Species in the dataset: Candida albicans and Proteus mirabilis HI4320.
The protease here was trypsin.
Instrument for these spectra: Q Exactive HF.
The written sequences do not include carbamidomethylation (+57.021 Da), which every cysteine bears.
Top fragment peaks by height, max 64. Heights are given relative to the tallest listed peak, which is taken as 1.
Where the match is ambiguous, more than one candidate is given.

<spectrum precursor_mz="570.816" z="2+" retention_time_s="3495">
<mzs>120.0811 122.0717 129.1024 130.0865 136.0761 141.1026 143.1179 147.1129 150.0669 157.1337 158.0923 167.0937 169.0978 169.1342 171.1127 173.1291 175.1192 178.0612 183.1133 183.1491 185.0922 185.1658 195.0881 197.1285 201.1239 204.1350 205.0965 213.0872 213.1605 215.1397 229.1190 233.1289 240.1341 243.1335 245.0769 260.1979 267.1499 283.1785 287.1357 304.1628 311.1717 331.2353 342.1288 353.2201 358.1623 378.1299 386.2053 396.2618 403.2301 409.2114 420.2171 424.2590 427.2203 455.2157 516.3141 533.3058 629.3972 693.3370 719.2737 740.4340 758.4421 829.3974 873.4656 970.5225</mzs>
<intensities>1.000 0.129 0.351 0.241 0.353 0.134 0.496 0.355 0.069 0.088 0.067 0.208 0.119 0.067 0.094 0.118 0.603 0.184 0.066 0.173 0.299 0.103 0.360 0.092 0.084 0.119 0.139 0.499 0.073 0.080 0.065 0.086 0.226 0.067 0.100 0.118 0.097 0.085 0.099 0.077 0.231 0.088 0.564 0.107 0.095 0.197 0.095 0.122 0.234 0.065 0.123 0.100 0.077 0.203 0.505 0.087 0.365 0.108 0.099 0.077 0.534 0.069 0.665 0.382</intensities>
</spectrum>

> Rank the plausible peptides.
AVPDEIIVER
Est. probability: 99%
Other candidates: none found

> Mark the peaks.
143.1179 [a2] | 158.0923 [y1-NH3] | 171.1127 [b2] | 175.1192 [y1] | 287.1357 [y2-NH3] | 304.1628 [y2] | 342.1288 [int. PDE] | 358.1623 [int. DEI] | 386.2053 [y3-NH3] | 403.2301 [y3] | 455.2157 [int. PDEI] | 516.3141 [y4] | 629.3972 [y5] | 740.4340 [y6-H2O] | 758.4421 [y6] | 873.4656 [y7] | 970.5225 [y8]